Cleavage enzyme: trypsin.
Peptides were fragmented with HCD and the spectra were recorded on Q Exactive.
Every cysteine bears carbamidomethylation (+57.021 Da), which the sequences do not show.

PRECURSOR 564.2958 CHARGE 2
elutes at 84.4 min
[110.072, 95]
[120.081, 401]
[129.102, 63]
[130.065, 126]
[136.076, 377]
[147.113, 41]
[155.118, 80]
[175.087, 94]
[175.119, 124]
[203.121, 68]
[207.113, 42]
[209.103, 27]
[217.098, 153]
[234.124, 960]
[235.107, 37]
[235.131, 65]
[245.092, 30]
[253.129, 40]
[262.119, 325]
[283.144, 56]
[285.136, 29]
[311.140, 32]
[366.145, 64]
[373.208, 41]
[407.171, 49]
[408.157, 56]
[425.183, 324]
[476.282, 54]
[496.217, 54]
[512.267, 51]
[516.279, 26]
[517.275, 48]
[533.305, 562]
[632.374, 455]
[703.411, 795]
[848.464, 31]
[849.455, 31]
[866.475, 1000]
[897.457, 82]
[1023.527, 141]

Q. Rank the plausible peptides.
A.
- NFYAVGTTVR | high

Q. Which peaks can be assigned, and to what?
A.
| m/z | ion |
|---|---|
| 120.081 | imm(F) |
| 136.076 | imm(Y) |
| 175.119 | y_1 |
| 207.113 | internal-YA-CO |
| 234.124 | a_2 |
| 235.107 | internal-YA |
| 245.092 | b_2-NH3 |
| 262.119 | b_2 |
| 283.144 | internal-FY-CO |
| 311.140 | internal-FY |
| 407.171 | b_3-H2O |
| 408.157 | b_3-NH3 |
| 425.183 | b_3 |
| 476.282 | y_4 |
| 496.217 | b_4 |
| 516.279 | y_5-NH3 |
| 533.305 | y_5 |
| 632.374 | y_6 |
| 703.411 | y_7 |
| 848.464 | y_8-H2O |
| 849.455 | y_8-NH3 |
| 866.475 | y_8 |

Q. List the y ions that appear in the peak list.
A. y1, y4, y5, y6, y7 and y8.

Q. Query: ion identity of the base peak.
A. m/z 866.475 = y_8; the last 8 residues (YAVGTTVR), charge 1+.